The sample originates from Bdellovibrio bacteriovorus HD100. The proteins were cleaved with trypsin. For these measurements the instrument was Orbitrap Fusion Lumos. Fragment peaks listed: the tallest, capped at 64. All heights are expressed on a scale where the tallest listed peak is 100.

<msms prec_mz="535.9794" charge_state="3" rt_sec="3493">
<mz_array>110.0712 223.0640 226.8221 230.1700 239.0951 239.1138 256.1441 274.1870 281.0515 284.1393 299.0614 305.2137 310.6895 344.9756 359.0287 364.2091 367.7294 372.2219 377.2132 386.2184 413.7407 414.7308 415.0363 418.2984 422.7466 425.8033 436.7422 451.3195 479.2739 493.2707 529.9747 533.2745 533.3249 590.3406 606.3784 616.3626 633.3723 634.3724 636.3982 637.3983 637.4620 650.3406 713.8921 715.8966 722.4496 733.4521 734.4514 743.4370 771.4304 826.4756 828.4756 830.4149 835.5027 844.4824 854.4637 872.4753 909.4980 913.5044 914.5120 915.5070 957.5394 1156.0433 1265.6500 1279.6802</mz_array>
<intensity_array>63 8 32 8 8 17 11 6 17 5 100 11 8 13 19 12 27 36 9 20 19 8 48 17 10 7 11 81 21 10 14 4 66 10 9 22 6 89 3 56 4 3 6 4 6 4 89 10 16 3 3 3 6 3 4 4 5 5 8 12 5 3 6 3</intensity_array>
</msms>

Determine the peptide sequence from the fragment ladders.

A neutral mass of 1604.916 Da follows from the precursor at m/z 535.9794 with charge 3+.

y ions: C-terminus first, starting mass water plus a proton (19.018):
y1 451.3195: +432.3017 = K(+304.21)
y2 637.3983: +186.0788 = W
y3 734.4514: +97.0531 = P
y4 835.5027: +101.0513 = T
Beyond the last y ion, up to the whole peptide (MH+): 770.42 = residues left unassigned

From the N-terminus, the b series, with one proton (1.007) as its origin:
b1 418.2984: +417.2911 = L/I with the terminal +304.21
b2 533.3249: +115.0265 = D
b3 634.3724: +101.0475 = T
b4 771.4304: +137.0580 = H
b5 872.4753: +101.0449 = T
Remainder from the last b ion to MH+ minus water: 715.44 = residues left unassigned

Peptide: [+304.2071]-IDTHTPWK[+304.2071] | calculated mass: 1604.917 Da. Telling L from I takes more than these masses.

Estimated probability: 99%
Explained peaks: 451.3195: y1, 637.3983: y2, 734.4514: y3, 367.7294: y3^2, 835.5027: y4, 418.2984: b1, 533.3249: b2, 634.3724: b3, 771.4304: b4, 386.2184: b4^2, 872.4753: b5, 436.7422: b5^2, 310.6895: y2-NH3^2, 616.3626: b3-H2O, 377.2132: b4-H2O^2, 854.4637: b5-H2O, 606.3784: a3, 743.4370: a4, 844.4824: a5, 529.9747: parent-H2O^3, 239.1138: internal-TH, 256.1441: internal-PW-CO, 284.1393: internal-PW, 110.0712: immonium H, 305.2137: whole tag